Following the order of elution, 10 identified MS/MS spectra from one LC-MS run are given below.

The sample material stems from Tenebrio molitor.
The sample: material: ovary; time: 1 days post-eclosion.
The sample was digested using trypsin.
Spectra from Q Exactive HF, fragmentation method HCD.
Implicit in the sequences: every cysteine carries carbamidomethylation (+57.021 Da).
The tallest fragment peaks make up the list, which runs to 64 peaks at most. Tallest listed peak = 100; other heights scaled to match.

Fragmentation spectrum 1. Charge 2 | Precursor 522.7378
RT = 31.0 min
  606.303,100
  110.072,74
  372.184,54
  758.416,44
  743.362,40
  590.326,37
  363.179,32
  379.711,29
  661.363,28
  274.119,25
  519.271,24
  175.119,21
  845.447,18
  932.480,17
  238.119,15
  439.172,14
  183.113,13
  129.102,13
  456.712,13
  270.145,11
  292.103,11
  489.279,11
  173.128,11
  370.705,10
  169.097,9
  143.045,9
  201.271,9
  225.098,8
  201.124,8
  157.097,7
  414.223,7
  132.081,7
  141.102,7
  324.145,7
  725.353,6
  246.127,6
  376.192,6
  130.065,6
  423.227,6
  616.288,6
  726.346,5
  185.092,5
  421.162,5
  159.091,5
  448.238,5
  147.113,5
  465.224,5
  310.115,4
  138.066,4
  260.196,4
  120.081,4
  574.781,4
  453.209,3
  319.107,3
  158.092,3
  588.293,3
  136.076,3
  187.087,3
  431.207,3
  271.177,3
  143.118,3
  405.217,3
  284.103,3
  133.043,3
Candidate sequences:
- DWHSACLR: firm
Elemental formula: C44H65N15O13S
Explained intensity: 53%
Backbone bonds with an ion: 6 of 7
Neutral mass: 1043.461 Da
Matched peaks: {"y(5)": 606.303, "immonium H": 110.072, "y(6)^2": 372.184, "y(6)": 743.362, "y(6)-H2O^2": 363.179, "a(2)": 274.119, "y(4)": 519.271, "y(1)": 175.119, "b(3)": 439.172, "y(7)-NH3^2": 456.712, "HS internal": 225.098, "WH internal": 324.145, "y(6)-H2O": 725.353, "b(3)-H2O": 421.162, "immonium W": 159.091, "y(3)": 448.238, "y(7)^2": 465.224, "SAC internal": 319.107, "y(1)-NH3": 158.092, "y(5)-H2O": 588.293, "y(3)-NH3": 431.207, "y(2)-NH3": 271.177, "b(2)-H2O": 284.103, "immonium C(cam)": 133.043}
Another precursor seems to contribute: LSSPATLNSR/2 at m/z 523.29, with b(2) 201.124, y(3) 376.192, y(4) 489.279, y(5) 590.326, y(6) 661.363, y(7) 758.416, y(8) 845.447, y(9) 932.480

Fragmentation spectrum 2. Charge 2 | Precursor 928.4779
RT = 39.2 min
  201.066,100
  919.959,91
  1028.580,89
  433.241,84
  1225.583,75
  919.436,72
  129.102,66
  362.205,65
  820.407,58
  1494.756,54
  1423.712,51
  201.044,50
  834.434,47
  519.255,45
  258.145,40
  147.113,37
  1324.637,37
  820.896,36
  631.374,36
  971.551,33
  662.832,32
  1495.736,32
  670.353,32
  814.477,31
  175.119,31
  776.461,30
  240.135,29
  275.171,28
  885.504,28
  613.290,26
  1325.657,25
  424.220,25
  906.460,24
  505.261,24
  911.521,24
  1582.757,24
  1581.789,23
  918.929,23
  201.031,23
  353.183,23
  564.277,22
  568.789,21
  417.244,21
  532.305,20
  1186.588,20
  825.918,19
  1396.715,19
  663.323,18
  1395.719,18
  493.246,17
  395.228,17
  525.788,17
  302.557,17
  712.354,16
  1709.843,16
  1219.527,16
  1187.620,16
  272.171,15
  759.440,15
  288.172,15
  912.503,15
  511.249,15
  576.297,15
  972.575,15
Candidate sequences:
- TSPVERPTNAGDVVASQK: good
Elemental formula: C77H130N24O29
Explained intensity: 46%
Backbone bonds with an ion: 8 of 17
Source protein: Uncharacterized protein (GEV33_010353, A0A8J6H5U9)
Neutral mass: 1854.941 Da
Matched peaks: {"precursor-NH3^2": 919.959, "y(4)": 433.241, "b(12)": 1225.583, "y(1)-H2O": 129.102, "y(3)": 362.205, "b(15)": 1494.756, "b(14)": 1423.712, "y(16)^2": 834.434, "a(3)": 258.145, "y(1)": 147.113, "b(13)": 1324.637, "y(6)": 631.374, "b(13)^2": 662.832, "b(6)": 670.353, "y(2)": 275.171, "b(12)^2": 613.290, "y(13)-NH3": 1325.657, "b(16)": 1581.789, "y(5)": 532.305, "y(12)": 1186.588, "y(16)-NH3^2": 825.918, "a(14)+i": 1396.715, "a(14)": 1395.719, "b(14)^2": 712.354, "b(17)": 1709.843}

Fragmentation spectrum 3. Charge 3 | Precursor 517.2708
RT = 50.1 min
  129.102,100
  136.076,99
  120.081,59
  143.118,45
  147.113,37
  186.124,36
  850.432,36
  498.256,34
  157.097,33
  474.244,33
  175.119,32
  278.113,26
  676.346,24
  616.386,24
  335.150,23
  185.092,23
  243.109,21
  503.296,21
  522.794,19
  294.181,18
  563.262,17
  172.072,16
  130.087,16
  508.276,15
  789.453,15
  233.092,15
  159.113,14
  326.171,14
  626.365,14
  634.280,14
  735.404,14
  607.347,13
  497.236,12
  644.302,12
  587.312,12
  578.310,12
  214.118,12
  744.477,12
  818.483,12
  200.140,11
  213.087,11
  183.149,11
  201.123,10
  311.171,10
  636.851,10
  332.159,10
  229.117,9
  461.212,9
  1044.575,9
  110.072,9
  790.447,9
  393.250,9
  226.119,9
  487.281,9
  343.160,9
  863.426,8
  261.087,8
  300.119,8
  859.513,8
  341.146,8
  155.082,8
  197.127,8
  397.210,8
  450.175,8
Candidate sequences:
- YNVEANDKLNTLR: firm
Elemental formula: C66H108N20O23
Explained intensity: 28%
Backbone bonds with an ion: 9 of 12
Source protein: Laminin G domain-containing protein (GEV33_008051, A0A8J6HHD1)
Neutral mass: 1548.791 Da
Matched peaks: {"immonium Y": 136.076, "y(3)-H2O^2": 186.124, "y(1)": 175.119, "b(2)": 278.113, "y(5)": 616.386, "y(4)": 503.296, "y(9)^2": 522.794, "y(10)^2": 587.312, "y(10)-H2O^2": 578.310, "y(6)": 744.477, "y(11)^2": 636.851, "y(9)": 1044.575, "y(8)^2": 487.281, "NVE internal": 343.160, "b(2)-NH3": 261.087, "y(7)": 859.513}
Another precursor seems to contribute: SPDQVDVFK/2 at m/z 517.76, with y(1) 147.113, b(2) 185.092, y(2) 294.181, b(3) 300.119, y(3) 393.250, y(4) 508.276, y(5) 607.347, y(6) 735.404, y(7) 850.432

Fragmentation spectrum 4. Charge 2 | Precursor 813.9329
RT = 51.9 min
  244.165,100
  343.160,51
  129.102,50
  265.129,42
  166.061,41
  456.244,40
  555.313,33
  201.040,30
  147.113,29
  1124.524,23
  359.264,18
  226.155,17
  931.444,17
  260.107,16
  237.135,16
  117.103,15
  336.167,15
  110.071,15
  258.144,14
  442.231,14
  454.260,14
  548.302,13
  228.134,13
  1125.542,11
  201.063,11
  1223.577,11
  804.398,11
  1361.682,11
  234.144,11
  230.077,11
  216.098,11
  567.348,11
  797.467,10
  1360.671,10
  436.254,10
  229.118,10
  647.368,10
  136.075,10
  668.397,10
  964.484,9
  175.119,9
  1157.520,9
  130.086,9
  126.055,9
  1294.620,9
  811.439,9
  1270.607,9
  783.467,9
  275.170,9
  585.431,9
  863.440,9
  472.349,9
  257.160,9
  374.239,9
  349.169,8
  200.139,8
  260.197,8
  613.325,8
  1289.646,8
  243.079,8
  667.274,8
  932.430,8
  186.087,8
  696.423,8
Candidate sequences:
- IDEETNKTPEIIPK: firm
Elemental formula: C71H119N17O26
Explained intensity: 26%
Backbone bonds with an ion: 7 of 13
Source protein: Nucleosome assembly protein NAP-1 (GEV33_010824, A0A8J6HDA7)
Neutral mass: 1625.851 Da
Matched peaks: {"y(2)": 244.165, "y(1)-H2O": 129.102, "y(1)": 147.113, "y(2)-H2O": 226.155, "b(8)": 931.444, "y(7)": 797.467, "b(2)": 229.118, "b(10)": 1157.520, "y(1)-NH3": 130.086, "b(11)": 1270.607, "y(6)": 696.423}

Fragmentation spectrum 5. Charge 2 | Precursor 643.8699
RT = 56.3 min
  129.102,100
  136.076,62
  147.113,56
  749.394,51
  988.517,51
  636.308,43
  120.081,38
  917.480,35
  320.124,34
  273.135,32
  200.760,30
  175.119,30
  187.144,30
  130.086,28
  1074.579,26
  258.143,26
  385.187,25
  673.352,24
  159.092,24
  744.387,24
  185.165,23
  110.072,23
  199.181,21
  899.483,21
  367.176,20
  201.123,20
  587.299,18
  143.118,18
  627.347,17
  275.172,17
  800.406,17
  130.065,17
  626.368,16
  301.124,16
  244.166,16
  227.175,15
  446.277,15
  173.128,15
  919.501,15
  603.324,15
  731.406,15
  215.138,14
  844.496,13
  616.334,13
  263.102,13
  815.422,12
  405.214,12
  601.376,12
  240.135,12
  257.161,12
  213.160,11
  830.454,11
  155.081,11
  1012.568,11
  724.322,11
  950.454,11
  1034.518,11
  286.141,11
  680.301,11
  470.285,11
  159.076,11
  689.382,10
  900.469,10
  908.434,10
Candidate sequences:
- KGDLAISDVIQK: good
Elemental formula: C56H99N15O19
Explained intensity: 20%
Backbone bonds with an ion: 4 of 11
Source protein: Uncharacterized protein (GEV33_009477, A0A8J6HF62)
Neutral mass: 1285.725 Da
Matched peaks: {"y(1)-H2O": 129.102, "y(1)": 147.113, "y(1)-NH3": 130.086, "y(2)-NH3": 258.143, "b(9)": 899.483, "y(2)": 275.172, "y(2)-H2O": 257.161, "b(10)": 1012.568, "y(6)": 689.382}

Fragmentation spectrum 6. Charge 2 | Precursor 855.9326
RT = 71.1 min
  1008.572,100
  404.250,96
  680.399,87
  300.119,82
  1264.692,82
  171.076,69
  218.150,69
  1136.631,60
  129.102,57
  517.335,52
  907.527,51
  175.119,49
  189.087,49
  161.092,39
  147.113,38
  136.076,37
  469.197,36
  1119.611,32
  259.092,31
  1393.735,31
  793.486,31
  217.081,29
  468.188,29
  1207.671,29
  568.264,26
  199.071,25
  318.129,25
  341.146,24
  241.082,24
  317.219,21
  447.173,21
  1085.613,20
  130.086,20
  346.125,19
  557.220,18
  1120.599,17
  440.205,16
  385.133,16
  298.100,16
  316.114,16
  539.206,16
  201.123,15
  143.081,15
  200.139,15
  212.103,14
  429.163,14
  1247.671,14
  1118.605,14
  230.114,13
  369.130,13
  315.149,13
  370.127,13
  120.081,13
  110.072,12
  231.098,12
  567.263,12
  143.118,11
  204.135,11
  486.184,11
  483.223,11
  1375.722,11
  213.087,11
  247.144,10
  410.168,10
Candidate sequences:
- TSEEGAQTNIYLSVAK: firm
Elemental formula: C73H119N19O28
Explained intensity: 77%
Backbone bonds with an ion: 14 of 15
Source protein: Uncharacterized protein (GEV33_008517, A0A8J6HH50)
Neutral mass: 1709.851 Da
Matched peaks: {"y(9)": 1008.572, "y(4)": 404.250, "y(6)": 680.399, "b(3)-H2O": 300.119, "y(12)": 1264.692, "b(2)-H2O": 171.076, "y(2)": 218.150, "y(10)": 1136.631, "y(1)-H2O": 129.102, "y(5)": 517.335, "y(8)": 907.527, "b(2)": 189.087, "a(2)": 161.092, "y(1)": 147.113, "immonium Y": 136.076, "y(10)-NH3": 1119.611, "EE internal": 259.092, "y(13)": 1393.735, "y(7)": 793.486, "SE internal": 217.081, "y(11)": 1207.671, "SE-H2O internal": 199.071, "b(3)": 318.129, "EE-H2O internal": 241.082, "y(3)": 317.219, "b(4)": 447.173, "y(1)-NH3": 130.086, "SEE internal": 346.125, "b(6)-H2O": 557.220, "EEG internal": 316.114, "y(2)-NH3": 201.123, "y(2)-H2O": 200.139, "QT-H2O internal": 212.103, "b(4)-H2O": 429.163, "y(12)-NH3": 1247.671, "QT internal": 230.114, "EE-CO internal": 231.098, "b(5)-H2O": 486.184, "y(13)-H2O": 1375.722}

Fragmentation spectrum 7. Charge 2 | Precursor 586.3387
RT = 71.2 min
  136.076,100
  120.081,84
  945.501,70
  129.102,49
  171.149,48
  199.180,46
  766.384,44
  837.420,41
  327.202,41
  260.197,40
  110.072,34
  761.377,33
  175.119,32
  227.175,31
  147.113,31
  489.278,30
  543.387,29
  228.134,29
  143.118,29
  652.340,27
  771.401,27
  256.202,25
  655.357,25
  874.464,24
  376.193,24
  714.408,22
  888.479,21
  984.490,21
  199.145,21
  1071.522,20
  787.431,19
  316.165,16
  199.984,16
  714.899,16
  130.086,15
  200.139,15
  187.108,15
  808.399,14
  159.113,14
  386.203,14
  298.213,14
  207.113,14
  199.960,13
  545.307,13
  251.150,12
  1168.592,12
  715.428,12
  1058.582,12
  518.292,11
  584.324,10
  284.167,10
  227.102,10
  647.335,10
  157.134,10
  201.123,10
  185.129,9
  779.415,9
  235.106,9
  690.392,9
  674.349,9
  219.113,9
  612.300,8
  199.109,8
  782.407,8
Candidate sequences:
- ILALNETIER: firm
Elemental formula: C51H90N14O17
Explained intensity: 19%
Backbone bonds with an ion: 7 of 9
Source protein: Protein Wnt (GEV33_012642, A0A8J6H961)
Neutral mass: 1170.663 Da
Matched peaks: {"y(8)": 945.501, "a(2)": 199.180, "y(6)": 761.377, "y(1)": 175.119, "b(2)": 227.175, "y(7)": 874.464, "b(3)": 298.213, "y(9)": 1058.582, "y(4)": 518.292, "y(5)": 647.335}

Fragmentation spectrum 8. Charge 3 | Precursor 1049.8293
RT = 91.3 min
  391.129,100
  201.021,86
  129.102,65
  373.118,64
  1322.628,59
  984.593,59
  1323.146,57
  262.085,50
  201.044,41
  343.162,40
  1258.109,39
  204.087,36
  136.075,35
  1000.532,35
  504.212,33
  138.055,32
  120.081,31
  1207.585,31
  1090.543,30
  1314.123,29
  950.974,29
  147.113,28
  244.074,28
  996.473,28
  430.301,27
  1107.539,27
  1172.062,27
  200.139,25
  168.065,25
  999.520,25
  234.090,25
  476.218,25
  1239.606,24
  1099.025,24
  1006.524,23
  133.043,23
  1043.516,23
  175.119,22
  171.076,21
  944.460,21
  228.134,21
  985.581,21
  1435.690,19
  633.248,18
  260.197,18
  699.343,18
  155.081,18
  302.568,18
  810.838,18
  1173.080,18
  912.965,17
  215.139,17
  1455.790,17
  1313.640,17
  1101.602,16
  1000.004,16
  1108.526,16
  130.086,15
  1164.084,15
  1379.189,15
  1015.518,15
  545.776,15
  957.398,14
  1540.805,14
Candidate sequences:
- CTEIETAEQNATTENEENVPSRVDAVLK: firm
Elemental formula: C128H211N37O53S
Explained intensity: 51%
Backbone bonds with an ion: 14 of 27
Neutral mass: 3146.466 Da
Matched peaks: {"b(3)": 391.129, "y(1)-H2O": 129.102, "b(3)-H2O": 373.118, "y(24)^2": 1322.628, "y(9)": 984.593, "b(2)": 262.085, "ENV internal": 343.162, "y(23)^2": 1258.109, "b(4)": 504.212, "y(22)^2": 1207.585, "y(24)-NH3^2": 1314.123, "y(17)^2": 950.974, "y(1)": 147.113, "b(2)-H2O": 244.074, "y(4)": 430.301, "y(20)^2": 1107.539, "y(21)^2": 1172.062, "a(2)": 234.090, "a(4)": 476.218, "y(20)-NH3^2": 1099.025, "a(1)": 133.043, "y(19)^2": 1043.516, "b(5)": 633.248, "y(2)": 260.197, "y(13)": 1455.790, "y(24)-H2O^2": 1313.640, "y(1)-NH3": 130.086, "y(25)^2": 1379.189}

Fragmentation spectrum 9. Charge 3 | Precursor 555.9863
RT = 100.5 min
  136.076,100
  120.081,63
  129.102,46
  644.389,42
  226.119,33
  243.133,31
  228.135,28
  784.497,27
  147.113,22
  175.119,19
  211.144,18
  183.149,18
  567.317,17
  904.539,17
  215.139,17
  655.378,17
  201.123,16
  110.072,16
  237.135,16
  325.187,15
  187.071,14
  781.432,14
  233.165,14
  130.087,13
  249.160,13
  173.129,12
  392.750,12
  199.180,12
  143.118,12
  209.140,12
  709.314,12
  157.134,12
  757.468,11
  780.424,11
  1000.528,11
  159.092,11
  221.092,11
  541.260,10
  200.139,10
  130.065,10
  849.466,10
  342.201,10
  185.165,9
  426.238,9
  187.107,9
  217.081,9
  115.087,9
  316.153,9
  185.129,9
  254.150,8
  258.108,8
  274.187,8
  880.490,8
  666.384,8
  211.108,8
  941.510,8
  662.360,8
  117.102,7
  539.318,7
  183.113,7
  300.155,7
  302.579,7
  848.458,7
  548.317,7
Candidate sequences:
- LEVPQVTDPNTILVK: good
Elemental formula: C75H128N18O24
Explained intensity: 21%
Backbone bonds with an ion: 6 of 14
Source protein: Uncharacterized protein (GEV33_011695, A0A8J6HA95)
Neutral mass: 1664.937 Da
Matched peaks: {"y(1)-H2O": 129.102, "b(2)": 243.133, "y(7)": 784.497, "y(1)": 147.113, "b(5)": 567.317, "a(2)": 215.139, "y(1)-NH3": 130.087, "y(7)^2": 392.750, "b(3)": 342.201, "b(6)": 666.384, "a(5)": 539.318}

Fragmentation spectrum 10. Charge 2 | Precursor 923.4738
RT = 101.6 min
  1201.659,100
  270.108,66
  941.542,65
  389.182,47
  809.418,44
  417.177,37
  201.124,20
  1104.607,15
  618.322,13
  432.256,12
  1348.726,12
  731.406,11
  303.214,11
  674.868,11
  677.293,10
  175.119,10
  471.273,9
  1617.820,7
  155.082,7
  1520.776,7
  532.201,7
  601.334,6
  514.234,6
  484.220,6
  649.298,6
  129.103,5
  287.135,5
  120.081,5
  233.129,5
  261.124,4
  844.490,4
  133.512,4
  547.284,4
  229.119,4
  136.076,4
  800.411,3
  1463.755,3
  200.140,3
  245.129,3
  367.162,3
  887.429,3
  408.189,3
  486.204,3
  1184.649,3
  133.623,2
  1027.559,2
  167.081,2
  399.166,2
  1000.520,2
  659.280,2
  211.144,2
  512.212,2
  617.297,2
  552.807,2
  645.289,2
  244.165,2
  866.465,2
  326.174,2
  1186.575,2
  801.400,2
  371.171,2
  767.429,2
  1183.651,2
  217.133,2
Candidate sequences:
- DIPGDFPYPIIADEKR: firm
Elemental formula: C85H128N20O26
Explained intensity: 82%
Backbone bonds with an ion: 14 of 15
Source protein: 1-Cys peroxiredoxin (GEV33_013510, A0A8J6H714)
Neutral mass: 1844.933 Da
Matched peaks: {"y(10)": 1201.659, "PGD internal": 270.108, "y(8)": 941.542, "y(14)^2": 809.418, "PGDF internal": 417.177, "a(2)": 201.124, "y(9)": 1104.607, "y(5)": 618.322, "y(3)": 432.256, "y(11)": 1348.726, "y(6)": 731.406, "y(2)": 303.214, "y(11)^2": 674.868, "PGDFPY internal": 677.293, "y(1)": 175.119, "y(8)^2": 471.273, "y(14)": 1617.820, "PG internal": 155.082, "y(13)": 1520.776, "y(10)^2": 601.334, "PGDFP internal": 514.234, "immonium F": 120.081, "PY-CO internal": 233.129, "PY internal": 261.124, "y(7)": 844.490, "y(4)": 547.284, "b(2)": 229.119, "immonium Y": 136.076, "y(14)-H2O^2": 800.411, "y(12)": 1463.755, "FP internal": 245.129, "FPY internal": 408.189, "IP internal": 211.144, "a(6)": 617.297, "y(9)^2": 552.807, "b(6)": 645.289, "b(3)": 326.174, "y(10)-H2O": 1183.651, "FP-CO internal": 217.133}